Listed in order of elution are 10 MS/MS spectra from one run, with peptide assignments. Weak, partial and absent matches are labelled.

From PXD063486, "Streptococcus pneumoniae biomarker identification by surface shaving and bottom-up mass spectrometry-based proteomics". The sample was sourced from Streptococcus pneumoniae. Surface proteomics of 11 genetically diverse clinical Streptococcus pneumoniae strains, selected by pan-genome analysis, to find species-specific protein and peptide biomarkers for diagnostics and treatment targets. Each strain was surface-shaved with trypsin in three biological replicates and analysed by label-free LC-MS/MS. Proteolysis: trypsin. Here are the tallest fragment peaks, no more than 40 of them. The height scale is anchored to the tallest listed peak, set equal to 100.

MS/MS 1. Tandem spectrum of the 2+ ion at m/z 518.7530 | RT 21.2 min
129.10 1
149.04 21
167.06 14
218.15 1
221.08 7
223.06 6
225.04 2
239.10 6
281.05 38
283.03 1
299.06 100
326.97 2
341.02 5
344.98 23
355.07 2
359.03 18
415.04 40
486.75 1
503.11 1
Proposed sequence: ADKM[+15.9949]IDEAK (very weak, 30%) or something unlisted (moderate, 70%)
Annotated peaks: y1-H2O (129.10), y2 (218.15), parent-CH4SO++ (486.75)

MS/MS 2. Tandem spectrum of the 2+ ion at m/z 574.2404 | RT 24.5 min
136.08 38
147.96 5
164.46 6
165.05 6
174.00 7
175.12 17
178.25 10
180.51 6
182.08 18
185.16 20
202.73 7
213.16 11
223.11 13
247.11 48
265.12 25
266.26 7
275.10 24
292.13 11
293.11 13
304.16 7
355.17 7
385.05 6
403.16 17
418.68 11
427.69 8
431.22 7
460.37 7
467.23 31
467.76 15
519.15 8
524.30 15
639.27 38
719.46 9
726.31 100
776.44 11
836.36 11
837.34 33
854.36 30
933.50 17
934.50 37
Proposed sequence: EYQSGDYER selected as M+1 (very strong, 99%)
PTMs: none
Order taken from the database: E1-Y2, G5-D6
Annotated peaks: imm Y (136.08), y1 (175.12), a2 (265.12), b2-H2O (275.10), int. YQ (292.13), b2 (293.11), y2 (304.16), b3-H2O (403.16), y7-H2O++ (418.68), y7++ (427.69), y3 (467.23), y5 (639.27), y6 (726.31), y7-H2O (836.36), y7-NH3 (837.34), y7 (854.36)

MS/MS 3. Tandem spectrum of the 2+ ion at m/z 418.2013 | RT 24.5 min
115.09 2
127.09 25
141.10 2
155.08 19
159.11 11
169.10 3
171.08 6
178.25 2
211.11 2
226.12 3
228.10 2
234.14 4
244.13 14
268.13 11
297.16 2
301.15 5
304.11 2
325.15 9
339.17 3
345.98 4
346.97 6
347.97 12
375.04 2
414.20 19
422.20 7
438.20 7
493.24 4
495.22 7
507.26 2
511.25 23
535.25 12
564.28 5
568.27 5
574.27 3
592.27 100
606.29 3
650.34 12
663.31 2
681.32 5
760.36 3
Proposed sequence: not identified

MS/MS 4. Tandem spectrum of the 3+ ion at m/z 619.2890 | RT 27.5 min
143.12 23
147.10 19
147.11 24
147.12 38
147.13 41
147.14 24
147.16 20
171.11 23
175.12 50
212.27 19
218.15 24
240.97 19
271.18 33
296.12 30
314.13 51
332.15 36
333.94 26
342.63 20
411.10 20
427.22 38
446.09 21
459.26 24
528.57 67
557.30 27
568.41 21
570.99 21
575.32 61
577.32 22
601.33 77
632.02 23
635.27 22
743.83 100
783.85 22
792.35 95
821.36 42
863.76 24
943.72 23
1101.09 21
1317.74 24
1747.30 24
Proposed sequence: GLTPPSTDHQDSGNTEAK selected as M+1 (strong, 90%)
PTMs: none
Order taken from the database: G1-L2, P5-Q10, D11-E16, A17-K18
Annotated peaks: a2 (143.12), b2 (171.11), y2 (218.15), y15+++ (528.57), y14++ (743.83), y15++ (792.35), y8 (821.36)

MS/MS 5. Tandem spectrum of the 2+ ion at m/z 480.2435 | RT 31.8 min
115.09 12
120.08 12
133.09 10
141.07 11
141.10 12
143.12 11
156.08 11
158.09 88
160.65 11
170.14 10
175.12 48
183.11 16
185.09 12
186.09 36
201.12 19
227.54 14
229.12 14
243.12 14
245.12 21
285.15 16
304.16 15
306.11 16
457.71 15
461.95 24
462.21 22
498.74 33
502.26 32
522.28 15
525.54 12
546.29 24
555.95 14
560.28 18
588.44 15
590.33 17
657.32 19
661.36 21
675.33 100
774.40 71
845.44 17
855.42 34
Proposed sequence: NAVELEER (very strong, 99%)
PTMs: none
Specificity: one end was not made by the enzyme
Order taken from the database: L5-E6
Annotated peaks: a2 (158.09), y1 (175.12), b2 (186.09), int. VE-CO (201.12), int. VE (229.12), b3 (285.15), y2 (304.16), y4 (546.29), y5-H2O (657.32), y5 (675.33), y6 (774.40), y7 (845.44)

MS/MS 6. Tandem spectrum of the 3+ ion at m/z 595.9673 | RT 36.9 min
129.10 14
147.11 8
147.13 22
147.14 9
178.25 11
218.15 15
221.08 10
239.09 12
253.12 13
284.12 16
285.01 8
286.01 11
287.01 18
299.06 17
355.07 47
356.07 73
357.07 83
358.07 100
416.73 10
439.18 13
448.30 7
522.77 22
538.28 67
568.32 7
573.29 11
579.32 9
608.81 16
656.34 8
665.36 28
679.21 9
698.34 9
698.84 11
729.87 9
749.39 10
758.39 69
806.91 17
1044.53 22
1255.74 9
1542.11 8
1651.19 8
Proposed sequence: GVPGEQATPDKKENDAK selected as M+2 (strong, 90%)
PTMs: none
Order taken from the database: G1-Q6, P9-D10, K11-D15, A16-K17
Annotated peaks: a2 (129.10), y2 (218.15), y7++ (416.73), y9++ (522.77), y10++ (573.29), y11++ (608.81), y9 (1044.53)

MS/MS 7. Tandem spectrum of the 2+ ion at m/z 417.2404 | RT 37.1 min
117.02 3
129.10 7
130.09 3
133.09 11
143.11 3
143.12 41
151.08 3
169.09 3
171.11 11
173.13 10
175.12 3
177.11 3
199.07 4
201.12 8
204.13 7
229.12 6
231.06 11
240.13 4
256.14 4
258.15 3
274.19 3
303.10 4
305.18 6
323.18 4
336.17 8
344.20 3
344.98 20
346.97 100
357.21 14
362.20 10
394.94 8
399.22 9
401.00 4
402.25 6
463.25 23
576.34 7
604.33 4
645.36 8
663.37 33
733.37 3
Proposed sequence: GLSLTGTGK (very strong, 99%)
PTMs: none
Specificity: one end was not made by the enzyme
Order taken from the database: G1-L2, G8-K9
Annotated peaks: y1-H2O (129.10), y1-NH3 (130.09), a2 (143.12), b2 (171.11), y2 (204.13), b3-H2O (240.13), b3 (258.15), y3 (305.18), y7-H2O++ (323.18), y4-H2O (344.20), y4 (362.20), y5 (463.25), y6 (576.34), y7-H2O (645.36), y7 (663.37)

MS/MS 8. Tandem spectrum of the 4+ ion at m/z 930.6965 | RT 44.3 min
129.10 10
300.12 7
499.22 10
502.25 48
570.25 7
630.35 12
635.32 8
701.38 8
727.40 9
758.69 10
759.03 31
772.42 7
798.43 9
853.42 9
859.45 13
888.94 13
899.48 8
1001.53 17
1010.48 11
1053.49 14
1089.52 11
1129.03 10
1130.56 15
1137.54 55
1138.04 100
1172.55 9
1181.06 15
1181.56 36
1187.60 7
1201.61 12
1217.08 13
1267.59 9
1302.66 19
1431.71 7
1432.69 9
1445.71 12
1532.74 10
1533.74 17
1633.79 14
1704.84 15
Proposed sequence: LEKAEGVATASETASPASN[+0.9840]EAATTETAEAASAAKPEEK (weak, 60%) or LEKAEGVATASETASPASNEAATTETAEAASAAKPEEK selected as M+1 (very weak, 5%) or something unlisted (very weak, 35%)
Annotated peaks (top candidate): y1-H2O (129.10), y4 (502.25), y5 (630.35), b13-H2O++ (635.32), y6 (701.38), b7 (727.40), y23+++ (759.03), y7 (772.42), b8 (798.43), y8 (859.45), b9 (899.48), y10 (1001.53), y20++ (1010.48), y22++ (1089.52), y23-H2O++ (1129.03), y11 (1130.56), y23++ (1138.04), y24-H2O++ (1172.55), y24++ (1181.56), y12 (1201.61), y25++ (1217.08), y26++ (1267.59), y13 (1302.66), y14 (1431.71), b15 (1445.71), y15 (1532.74), y15 isotope (1533.74), y16 (1633.79), y17 (1704.84)

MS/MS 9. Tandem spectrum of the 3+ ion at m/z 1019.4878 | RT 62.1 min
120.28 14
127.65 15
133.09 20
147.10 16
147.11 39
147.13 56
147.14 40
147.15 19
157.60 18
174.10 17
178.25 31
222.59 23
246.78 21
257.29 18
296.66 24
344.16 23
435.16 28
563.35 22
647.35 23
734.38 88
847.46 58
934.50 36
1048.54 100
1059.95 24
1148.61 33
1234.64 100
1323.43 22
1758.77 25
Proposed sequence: SAEM[+15.9949]IASNSTTNGLDNSLSVNSISSNGTIR (weak, 60%) or something unlisted (weak, 40%)
Annotated peaks: b4 (435.16), y6 (647.35), y7 (734.38), y8 (847.46), y9 (934.50), y10 (1048.54), y12 (1234.64)

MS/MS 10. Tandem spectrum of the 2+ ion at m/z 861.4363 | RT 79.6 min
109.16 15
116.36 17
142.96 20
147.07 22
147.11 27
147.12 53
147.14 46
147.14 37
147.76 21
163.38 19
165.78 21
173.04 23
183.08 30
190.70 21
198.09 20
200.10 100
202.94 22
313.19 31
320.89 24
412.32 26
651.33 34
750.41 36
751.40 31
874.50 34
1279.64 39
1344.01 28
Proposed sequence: AQLEAEETVVEFVEK selected as M+1 (strong, 90%)
PTMs: none
Order taken from the database: A1-Q2, A5-V9, E11-K15
Annotated peaks: b2-NH3 (183.08), b2 (200.10), b3 (313.19), y5 (651.33), y6 (750.41), y11 (1279.64)